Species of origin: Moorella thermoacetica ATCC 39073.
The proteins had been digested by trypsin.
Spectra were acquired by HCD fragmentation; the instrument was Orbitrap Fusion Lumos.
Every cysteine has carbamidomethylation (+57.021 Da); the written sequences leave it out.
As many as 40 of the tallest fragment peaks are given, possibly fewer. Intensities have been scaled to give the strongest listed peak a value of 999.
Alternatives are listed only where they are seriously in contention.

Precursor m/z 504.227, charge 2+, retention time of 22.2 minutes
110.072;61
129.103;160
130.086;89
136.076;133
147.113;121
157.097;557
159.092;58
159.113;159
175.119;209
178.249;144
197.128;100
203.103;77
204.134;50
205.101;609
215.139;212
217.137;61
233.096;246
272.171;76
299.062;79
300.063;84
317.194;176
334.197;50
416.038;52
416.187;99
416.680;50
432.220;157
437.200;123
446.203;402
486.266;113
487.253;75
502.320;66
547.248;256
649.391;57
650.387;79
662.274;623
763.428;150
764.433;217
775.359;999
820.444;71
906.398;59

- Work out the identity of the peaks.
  {"y1+": 175.12, "y3+": 317.19, "y4+": 432.22, "y5+": 547.25, "y6+": 662.27, "y7+": 775.36, "y8+": 906.40, "b2+": 233.10, "a2+": 205.10}

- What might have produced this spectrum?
  TMIDDDAAR
Probability correct: 99%
Close rivals: none

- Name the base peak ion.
  Assignment for m/z 775.359: y7+, i.e. the last 7 residues (IDDDAAR), charge 1+.

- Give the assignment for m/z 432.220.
  Ion: y4+. m/z: 432.220. Corresponds to the last 4 residues (DAAR), charge 1+.

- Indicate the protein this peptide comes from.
  DNA-directed RNA polymerase subunit beta' (rpoC, Q2RFP0), residues 824 to 832 (other genes whose proteins hold it: 1).